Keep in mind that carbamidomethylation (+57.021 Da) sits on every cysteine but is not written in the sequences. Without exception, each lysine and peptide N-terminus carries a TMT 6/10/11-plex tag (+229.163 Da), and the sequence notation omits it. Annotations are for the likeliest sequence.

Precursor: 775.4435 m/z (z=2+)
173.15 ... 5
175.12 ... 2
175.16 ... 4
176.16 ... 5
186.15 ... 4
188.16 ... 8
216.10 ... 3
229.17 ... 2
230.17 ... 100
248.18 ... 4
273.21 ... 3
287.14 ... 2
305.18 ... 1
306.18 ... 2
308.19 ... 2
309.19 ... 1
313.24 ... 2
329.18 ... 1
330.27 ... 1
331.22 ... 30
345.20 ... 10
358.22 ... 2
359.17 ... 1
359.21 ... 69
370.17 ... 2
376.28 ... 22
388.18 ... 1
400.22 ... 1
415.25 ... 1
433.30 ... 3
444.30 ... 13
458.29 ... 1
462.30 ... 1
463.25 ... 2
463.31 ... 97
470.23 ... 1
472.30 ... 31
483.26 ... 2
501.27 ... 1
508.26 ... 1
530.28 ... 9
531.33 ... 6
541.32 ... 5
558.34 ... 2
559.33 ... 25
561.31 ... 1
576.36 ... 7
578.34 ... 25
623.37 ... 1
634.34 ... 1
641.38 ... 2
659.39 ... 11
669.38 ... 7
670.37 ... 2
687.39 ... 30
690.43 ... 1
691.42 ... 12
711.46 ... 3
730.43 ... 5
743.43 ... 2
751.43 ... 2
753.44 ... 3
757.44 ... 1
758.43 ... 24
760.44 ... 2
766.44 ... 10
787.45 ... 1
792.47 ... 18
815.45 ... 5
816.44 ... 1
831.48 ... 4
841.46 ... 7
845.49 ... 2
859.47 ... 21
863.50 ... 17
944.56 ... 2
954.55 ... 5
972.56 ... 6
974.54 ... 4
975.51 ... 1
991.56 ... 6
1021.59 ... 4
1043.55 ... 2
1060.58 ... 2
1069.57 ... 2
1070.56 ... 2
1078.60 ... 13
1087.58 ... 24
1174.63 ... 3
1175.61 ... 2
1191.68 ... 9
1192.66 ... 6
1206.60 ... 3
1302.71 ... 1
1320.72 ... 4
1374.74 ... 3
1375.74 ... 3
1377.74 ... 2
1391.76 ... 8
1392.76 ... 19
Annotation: 216.10 [int(SQ)] | 230.17 [whole tag] | 287.14 [int(SQA)] | 329.18 [int(LSQ)] | 331.22 [a1] | 359.21 [b1] | 376.28 [y1] | 388.18 [int(SQAT)] | 400.22 [int(LSQA)] | 444.30 [a2] | 463.31 [y2] | 472.30 [b2] | 531.33 [a3] | 541.32 [b3-H2O] | 559.33 [b3] | 561.31 [y3-NH3] | 578.34 [y3] | 659.39 [a4] | 669.38 [b4-H2O] | 687.39 [b4] | 691.42 [y4] | 730.43 [a5] | 758.43 [b5] | 766.44 [parent-H2O++] | 792.47 [y5] | 831.48 [a6] | 841.46 [b6-H2O] | 845.49 [y6-H2O] | 859.47 [b6] | 863.50 [y6] | 944.56 [a7] | 954.55 [b7-H2O] | 972.56 [b7] | 974.54 [y7-NH3] | 991.56 [y7] | 1060.58 [y8-H2O] | 1069.57 [b8-H2O] | 1070.56 [b8-NH3] | 1078.60 [y8] | 1087.58 [b8] | 1174.63 [b9] | 1191.68 [y9]
First choice: ELSQATIDSK [99%]
Molecular formula: C61[13C]8H118N14[15N]2O23; Calculated monoisotopic mass: 1548.8765 Da; Backbone bonds with an ion: 9 of 9; Protein: Phospholipase A-2-activating protein (Plaa, P27612); Residues: 316-325; Protein's organism: Mus musculus; Observed mass: 1548.872 Da

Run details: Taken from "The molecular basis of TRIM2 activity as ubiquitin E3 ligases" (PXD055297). Organisms in this study: Homo sapiens and Mus musculus. The sample: method: TMT isobaric labelling, high pH reversed-phase fractionation, nanoLC-MS/MS DDA; fraction: fraction 10. Digestion protease: trypsin. Fragmentation was done with HCD.